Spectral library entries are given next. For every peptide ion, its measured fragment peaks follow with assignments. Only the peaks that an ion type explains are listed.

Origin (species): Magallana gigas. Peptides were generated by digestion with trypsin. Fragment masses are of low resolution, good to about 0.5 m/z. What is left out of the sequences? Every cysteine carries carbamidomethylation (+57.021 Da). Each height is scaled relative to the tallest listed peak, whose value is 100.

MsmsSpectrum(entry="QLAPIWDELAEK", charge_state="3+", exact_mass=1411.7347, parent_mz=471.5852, ms2=[(147.17, 3, "y1"), (159.09, 12, "imm(W)"), (276.20, 8, "y2"), (296.22, 3, "b3-NH3"), (313.25, 5, "b3"), (346.44, 23, "b6-H2O++"), (352.81, 27, "y6++"), (355.36, 68, "b6++"), (410.22, 9, "b4"), (412.85, 9, "b7++"), (436.89, 17, "y7-H2O++"), (445.85, 100, "y7++"), (460.37, 20, "y4"), (461.41, 6, "y4 isotope"), (505.35, 13, "b5-H2O"), (523.30, 93, "b5"), (524.38, 19, "b5 isotope"), (533.89, 31, "b9++"), (551.02, 9, "y9++"), (569.41, 24, "b10++"), (589.34, 24, "y5"), (590.29, 5, "y5 isotope"), (634.02, 18, "b11++ or y11-H2O++"), (686.32, 6, "y6-H2O"), (704.37, 73, "y6"), (705.36, 20, "y6 isotope"), (709.40, 14, "b6"), (710.48, 4, "b6 isotope"), (890.39, 15, "y7"), (891.40, 5, "y7 isotope"), (953.50, 7, "b8"), (954.53, 3, "b8 isotope")])
Match confidence: firm, 99%